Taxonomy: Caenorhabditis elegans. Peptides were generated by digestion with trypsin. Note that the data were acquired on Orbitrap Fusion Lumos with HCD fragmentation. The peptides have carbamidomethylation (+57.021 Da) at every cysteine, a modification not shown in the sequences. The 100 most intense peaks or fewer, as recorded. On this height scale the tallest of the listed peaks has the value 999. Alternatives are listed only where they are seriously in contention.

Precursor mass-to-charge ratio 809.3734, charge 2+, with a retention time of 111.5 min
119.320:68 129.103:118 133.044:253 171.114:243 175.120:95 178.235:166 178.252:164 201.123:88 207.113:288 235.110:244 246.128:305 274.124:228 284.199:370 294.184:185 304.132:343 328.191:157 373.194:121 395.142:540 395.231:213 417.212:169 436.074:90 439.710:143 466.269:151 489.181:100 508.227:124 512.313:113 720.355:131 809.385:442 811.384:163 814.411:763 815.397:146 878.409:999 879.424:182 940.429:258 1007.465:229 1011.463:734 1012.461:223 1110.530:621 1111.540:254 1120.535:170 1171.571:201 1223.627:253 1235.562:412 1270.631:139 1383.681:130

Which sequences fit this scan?
SFCIVAENCAATFK
Confidence in the match: high, 99%
Alternatives: nothing close

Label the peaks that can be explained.
y1-H2O at 129.103 | Imm-C(cam) at 133.044 | a2 at 207.113 | b2 at 235.110 | y2 at 294.184 | int CIV at 373.194 | b3 at 395.142 | y3 at 395.231 | y4 at 466.269 | b4 at 508.227 | precursor^2 at 809.385 | y7 at 811.384 | y8 at 940.429 | y9 at 1011.463 | y9+i at 1012.461 | y10 at 1110.530 | y10+i at 1111.540 | y11 at 1223.627
Another precursor seems to contribute: AVLVDLEPGTM(+15.99)DSVR, charge 2, m/z 809.41; its peaks: b2 at 171.114 | y1 at 175.120 | b3 at 284.199 | y8 at 878.409 | y10 at 1120.535 | y11 at 1235.562